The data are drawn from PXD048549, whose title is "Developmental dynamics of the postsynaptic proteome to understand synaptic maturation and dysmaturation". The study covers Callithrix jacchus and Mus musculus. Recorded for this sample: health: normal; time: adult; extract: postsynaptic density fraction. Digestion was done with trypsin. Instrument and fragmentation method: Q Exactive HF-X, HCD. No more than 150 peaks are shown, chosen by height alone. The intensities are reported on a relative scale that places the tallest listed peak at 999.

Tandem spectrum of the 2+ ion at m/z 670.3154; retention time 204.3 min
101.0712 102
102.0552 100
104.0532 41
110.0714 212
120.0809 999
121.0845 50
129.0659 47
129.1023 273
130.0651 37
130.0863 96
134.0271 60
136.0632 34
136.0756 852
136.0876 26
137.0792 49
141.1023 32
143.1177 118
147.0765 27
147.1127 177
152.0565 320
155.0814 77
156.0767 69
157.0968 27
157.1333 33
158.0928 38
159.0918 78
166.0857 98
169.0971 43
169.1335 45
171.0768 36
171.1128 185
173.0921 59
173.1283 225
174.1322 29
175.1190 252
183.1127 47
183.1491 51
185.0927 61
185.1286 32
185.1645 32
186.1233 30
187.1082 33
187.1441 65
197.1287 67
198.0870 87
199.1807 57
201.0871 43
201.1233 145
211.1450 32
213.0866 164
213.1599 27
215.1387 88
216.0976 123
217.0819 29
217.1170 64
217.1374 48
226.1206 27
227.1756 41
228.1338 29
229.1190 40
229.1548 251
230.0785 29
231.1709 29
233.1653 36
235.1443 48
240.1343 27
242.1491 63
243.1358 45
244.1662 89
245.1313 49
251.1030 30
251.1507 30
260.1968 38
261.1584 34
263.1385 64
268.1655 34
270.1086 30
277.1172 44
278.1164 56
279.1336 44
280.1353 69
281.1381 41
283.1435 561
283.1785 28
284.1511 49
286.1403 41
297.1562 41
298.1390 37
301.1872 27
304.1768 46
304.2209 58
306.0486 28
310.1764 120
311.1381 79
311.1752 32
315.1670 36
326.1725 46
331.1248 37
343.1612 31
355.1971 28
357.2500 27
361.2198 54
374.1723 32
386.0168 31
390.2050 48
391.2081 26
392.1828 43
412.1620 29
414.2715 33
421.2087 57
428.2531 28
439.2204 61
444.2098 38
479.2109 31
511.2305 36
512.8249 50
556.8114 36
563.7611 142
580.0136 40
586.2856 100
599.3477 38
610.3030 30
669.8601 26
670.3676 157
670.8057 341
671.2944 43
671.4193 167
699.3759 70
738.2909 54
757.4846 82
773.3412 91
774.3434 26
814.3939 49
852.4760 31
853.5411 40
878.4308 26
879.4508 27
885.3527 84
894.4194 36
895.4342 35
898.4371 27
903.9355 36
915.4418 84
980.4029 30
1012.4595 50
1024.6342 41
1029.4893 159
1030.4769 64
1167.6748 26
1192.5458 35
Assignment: FYNTDLFEYK (99%)
Modified residues: none; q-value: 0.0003; Order taken from the database: none
Assignments:
102.0552  immonium E
120.0809  immonium F
121.0845  immonium F M+1
129.1023  y1-H2O
130.0863  y1-NH3
136.0756  immonium Y
137.0792  immonium Y M+1
147.1127  y1
283.1435  a2
310.1764  y2
311.1381  b2
331.1248  internal NTD
390.2050  internal LFE
391.2081  internal LFE M+1
421.2087  y3-H2O
439.2204  y3
444.2098  internal NTDL
586.2856  y4
699.3759  y5
814.3939  y6
915.4418  y7
1029.4893  y8
1192.5458  y9